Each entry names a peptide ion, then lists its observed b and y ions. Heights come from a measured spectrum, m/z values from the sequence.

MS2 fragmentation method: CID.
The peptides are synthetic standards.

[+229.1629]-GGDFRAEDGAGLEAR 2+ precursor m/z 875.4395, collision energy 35
287.19 : 1 "b1",
459.24 : 22 "b3",
488.28 : 1 "y4",
539.26 : 4 "b8++",
545.30 : 2 "y5",
616.34 : 5 "y6",
631.80 : 1 "b11++",
646.32 : 22 "y12++",
673.36 : 100 "y7",
688.34 : 2 "b12++",
732.35 : 2 "y14++",
752.87 : 5 "b13++",
762.41 : 6 "b5",
788.39 : 15 "y8",
833.45 : 5 "b6",
917.43 : 1 "y9",
962.49 : 9 "b7",
988.47 : 6 "y10",
1077.52 : 93 "b8",
1134.54 : 2 "b9",
1205.57 : 1 "b10",
1262.60 : 1 "b11",
1291.64 : 11 "y12",
1375.68 : 3 "b12",
1504.72 : 14 "b13",
1575.76 : 5 "b14"

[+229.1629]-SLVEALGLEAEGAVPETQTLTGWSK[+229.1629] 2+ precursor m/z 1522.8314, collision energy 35
463.31 : 1 "y2",
529.35 : 5 "b3",
649.39 : 2 "y3",
658.40 : 12 "b4",
706.41 : 5 "y4",
729.43 : 15 "b5",
807.46 : 6 "y5",
823.95 : 1 "y13++",
842.52 : 19 "b6",
899.54 : 15 "b7",
920.54 : 4 "y6",
952.50 : 1 "y16++",
1012.62 : 15 "b8",
1021.59 : 5 "y7",
1141.67 : 22 "b9",
1149.65 : 3 "y8",
1212.70 : 14 "b10",
1250.69 : 8 "y9",
1341.75 : 20 "b11",
1379.74 : 2 "y10",
1398.77 : 12 "b12",
1469.80 : 28 "b13",
1476.79 : 100 "y11",
1568.87 : 41 "b14",
1575.86 : 11 "y12",
1646.90 : 4 "y13",
1703.92 : 17 "y14",
1794.97 : 2 "b16",
1832.96 : 6 "y15",
1904.00 : 9 "y16"

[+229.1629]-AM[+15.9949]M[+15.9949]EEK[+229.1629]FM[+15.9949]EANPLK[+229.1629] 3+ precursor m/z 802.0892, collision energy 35
586.41 : 100 "y3",
700.46 : 50 "y4",
771.49 : 100 "y5",
853.36 : 50 "b5",
909.93 : 100 "b11++"

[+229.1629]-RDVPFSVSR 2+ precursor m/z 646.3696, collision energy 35
262.15 : 4 "y2",
349.21 : 1 "b4++",
361.22 : 3 "y3",
386.27 : 31 "b1",
422.75 : 2 "b5++",
448.25 : 4 "y4",
466.26 : 10 "b6++",
501.30 : 67 "b2",
515.80 : 12 "b7++",
559.31 : 36 "b8++",
595.32 : 3 "y5",
600.37 : 16 "b3",
692.37 : 23 "y6",
791.44 : 100 "y7",
844.49 : 3 "b5",
906.47 : 58 "y8",
931.52 : 6 "b6",
1030.59 : 8 "b7",
1117.62 : 34 "b8"

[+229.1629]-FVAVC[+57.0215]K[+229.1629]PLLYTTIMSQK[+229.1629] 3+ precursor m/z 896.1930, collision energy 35
376.28 : 47 "y1",
377.24 : 28 "b1",
468.77 : 1 "y6++",
476.31 : 21 "b2",
504.33 : 14 "y2",
519.30 : 1 "y7++",
547.34 : 25 "b3",
582.35 : 59 "b6++",
591.37 : 41 "y3",
600.83 : 2 "y8++",
630.88 : 7 "b7++",
646.41 : 24 "b4",
687.42 : 40 "b8++",
713.91 : 2 "y10++",
722.41 : 75 "y4",
743.96 : 100 "b9++",
762.44 : 5 "y11++",
806.44 : 9 "b5",
825.50 : 74 "b10++",
835.49 : 33 "y5",
876.02 : 38 "b11++",
926.54 : 48 "b12++",
936.54 : 27 "y6",
941.07 : 13 "y12++",
983.09 : 17 "b13++",
1021.08 : 31 "y13++",
1037.59 : 38 "y7",
1048.61 : 36 "b14++",
1070.62 : 16 "y14++",
1092.12 : 14 "b15++",
1106.14 : 52 "y15++",
1155.67 : 43 "y16++",
1163.70 : 10 "b6",
1200.65 : 42 "y8",
1260.75 : 1 "b7",
1313.73 : 14 "y9",
1373.84 : 3 "b8",
1426.82 : 2 "y10",
1486.92 : 2 "b9",
1523.87 : 20 "y11"

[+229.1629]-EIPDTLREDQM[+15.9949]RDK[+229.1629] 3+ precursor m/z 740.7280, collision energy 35
359.21 : 12 "b1",
376.28 : 56 "y1",
461.75 : 6 "y5++",
472.30 : 12 "b2",
491.30 : 6 "y2",
649.84 : 38 "b9++",
684.38 : 62 "b4",
713.87 : 100 "b10++",
768.90 : 56 "y10++",
865.44 : 6 "b12++",
874.94 : 6 "y12++",
922.50 : 62 "y5",
931.49 : 6 "y13++",
1298.68 : 12 "b9"

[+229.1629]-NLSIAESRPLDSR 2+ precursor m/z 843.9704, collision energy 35
262.15 : 39 "y2",
344.21 : 6 "b1",
377.18 : 2 "y3",
457.30 : 4 "b2",
515.77 : 1 "y9++",
544.33 : 7 "b3",
550.82 : 2 "b8++",
587.31 : 13 "y5",
655.89 : 1 "b10++",
657.41 : 8 "b4",
672.37 : 2 "y12++",
713.40 : 23 "b11++",
728.45 : 4 "b5",
743.42 : 1 "y6",
756.91 : 13 "b12++",
857.49 : 21 "b6",
944.53 : 3 "b7",
959.49 : 2 "y8",
1030.53 : 2 "y9",
1100.63 : 11 "b8",
1143.61 : 2 "y10",
1197.68 : 1 "b9",
1230.64 : 2 "y11",
1310.76 : 1 "b10",
1425.79 : 100 "b11",
1512.82 : 2 "b12"

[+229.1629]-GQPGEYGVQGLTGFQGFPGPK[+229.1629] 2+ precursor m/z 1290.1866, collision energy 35
376.28 : 2 "y1",
415.25 : 10 "b2",
473.33 : 14 "y2",
512.30 : 1 "b3",
530.35 : 7 "y3",
569.32 : 3 "b4",
627.40 : 100 "y4",
698.37 : 19 "b5",
774.47 : 8 "y5",
831.49 : 19 "y6",
861.43 : 13 "b6",
918.45 : 14 "b7",
941.51 : 4 "y16++",
959.55 : 7 "y7",
1017.52 : 22 "b8",
1034.54 : 2 "y18++",
1083.07 : 14 "y19++",
1106.62 : 6 "y8",
1145.58 : 25 "b9",
1147.09 : 11 "y20++",
1163.64 : 20 "y9",
1202.60 : 11 "b10",
1264.69 : 14 "y10",
1315.68 : 17 "b11",
1377.77 : 4 "y11",
1416.73 : 13 "b12",
1434.79 : 19 "y12",
1473.75 : 6 "b13",
1562.85 : 10 "y13",
1620.82 : 11 "b14",
1661.92 : 2 "y14",
1718.94 : 9 "y15",
1748.88 : 13 "b15",
1805.90 : 7 "b16",
1882.01 : 7 "y16",
1952.97 : 36 "b17"

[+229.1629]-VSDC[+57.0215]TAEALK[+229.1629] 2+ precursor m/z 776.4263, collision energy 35
329.24 : 19 "b1",
376.28 : 53 "y1",
416.27 : 9 "b2",
489.36 : 31 "y2",
531.30 : 100 "b3",
560.40 : 40 "y3",
689.44 : 20 "y4",
691.33 : 9 "b4",
760.48 : 17 "y5",
792.38 : 10 "b5",
861.52 : 13 "y6",
863.41 : 17 "b6",
992.46 : 39 "b7",
1021.55 : 88 "y7",
1063.49 : 44 "b8",
1136.58 : 11 "y8",
1176.58 : 47 "b9",
1223.61 : 44 "y9"

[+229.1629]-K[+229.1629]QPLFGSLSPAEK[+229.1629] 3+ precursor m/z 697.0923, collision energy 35
288.68 : 1 "y3++",
294.22 : 1 "b1++",
337.21 : 7 "y4++",
358.25 : 8 "b2++",
376.28 : 17 "y1",
380.72 : 6 "y5++",
406.77 : 3 "b3++",
463.32 : 30 "b4++",
505.32 : 10 "y2",
536.85 : 33 "b5++",
565.36 : 16 "b6++",
576.36 : 10 "y3",
582.83 : 1 "y9++",
587.43 : 10 "b1",
608.88 : 60 "b7++",
639.37 : 3 "y10++",
665.42 : 100 "b8++",
673.41 : 79 "y4",
708.93 : 79 "b9++",
715.49 : 9 "b2",
757.46 : 3 "b10++",
760.44 : 39 "y5",
792.98 : 6 "b11++",
812.54 : 1 "b3",
857.50 : 10 "b12++",
873.52 : 8 "y6",
925.62 : 3 "b4",
960.56 : 3 "y7",
1017.58 : 15 "y8",
1072.69 : 2 "b5",
1129.71 : 2 "b6",
1164.65 : 8 "y9",
1216.75 : 2 "b7",
1329.83 : 3 "b8",
1374.78 : 3 "y11",
1416.86 : 3 "b9"

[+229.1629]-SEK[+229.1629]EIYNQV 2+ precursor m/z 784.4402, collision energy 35
317.20 : 1 "b1",
446.24 : 5 "b2",
466.78 : 16 "b4++",
523.25 : 15 "y4",
604.85 : 12 "b6++",
661.87 : 53 "b7++",
725.90 : 100 "b8++",
803.50 : 2 "b3",
932.55 : 9 "b4",
1045.63 : 10 "b5",
1122.64 : 4 "y7",
1208.69 : 7 "b6",
1251.68 : 1 "y8",
1322.74 : 5 "b7"